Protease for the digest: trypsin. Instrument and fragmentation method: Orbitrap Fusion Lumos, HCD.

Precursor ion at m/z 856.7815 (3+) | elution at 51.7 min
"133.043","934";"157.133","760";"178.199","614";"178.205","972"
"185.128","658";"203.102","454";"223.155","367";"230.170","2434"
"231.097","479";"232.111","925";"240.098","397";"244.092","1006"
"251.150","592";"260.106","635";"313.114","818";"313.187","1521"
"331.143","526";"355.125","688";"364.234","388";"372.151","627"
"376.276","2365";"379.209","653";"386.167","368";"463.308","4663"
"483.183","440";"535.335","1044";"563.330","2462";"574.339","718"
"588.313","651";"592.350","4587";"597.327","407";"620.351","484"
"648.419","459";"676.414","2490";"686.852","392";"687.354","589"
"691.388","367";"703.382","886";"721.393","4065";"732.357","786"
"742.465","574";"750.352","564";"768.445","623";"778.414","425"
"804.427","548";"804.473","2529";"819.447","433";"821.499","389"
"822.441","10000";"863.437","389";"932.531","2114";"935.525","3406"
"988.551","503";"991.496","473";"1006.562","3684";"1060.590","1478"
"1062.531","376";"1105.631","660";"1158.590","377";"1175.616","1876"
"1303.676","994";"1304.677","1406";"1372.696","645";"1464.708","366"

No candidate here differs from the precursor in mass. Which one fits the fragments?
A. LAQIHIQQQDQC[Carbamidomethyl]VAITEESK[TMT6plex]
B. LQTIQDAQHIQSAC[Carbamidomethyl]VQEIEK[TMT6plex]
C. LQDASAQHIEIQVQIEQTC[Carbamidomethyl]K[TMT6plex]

A = LAQIHIQQQDQC[Carbamidomethyl]VAITEESK[TMT6plex].

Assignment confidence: firm, 99%
Peak assignments: 133.043 [imm(C(cam))], 157.133 [a2], 185.128 [b2], 203.102 [int TE-CO], 223.155 [y2-H2O++], 230.170 [tag ion], 231.097 [int TE], 232.111 [int C[Carbamidomethyl]V-CO], 244.092 [int QD], 251.150 [int IH], 260.106 [int C[Carbamidomethyl]V], 313.187 [b3], 331.143 [int C[Carbamidomethyl]VA], 364.234 [int IHI], 372.151 [int QQD], 376.276 [y1], 379.209 [int QIH], 463.308 [y2], 535.335 [a5], 563.330 [b5], 574.339 [y3-H2O], 588.313 [b10++], 592.350 [y3], 648.419 [a6], 676.414 [b6], 703.382 [y4-H2O], 721.393 [y4], 732.357 [b12++], 804.427 [y5-H2O], 804.473 [b7], 822.441 [y5], 932.531 [b8], 935.525 [y6], 988.551 [y7-H2O], 1006.562 [y7], 1060.590 [b9], 1105.631 [y8], 1158.590 [b10-NH3], 1175.616 [b10], 1303.676 [b11], 1304.677 [b11 M+1]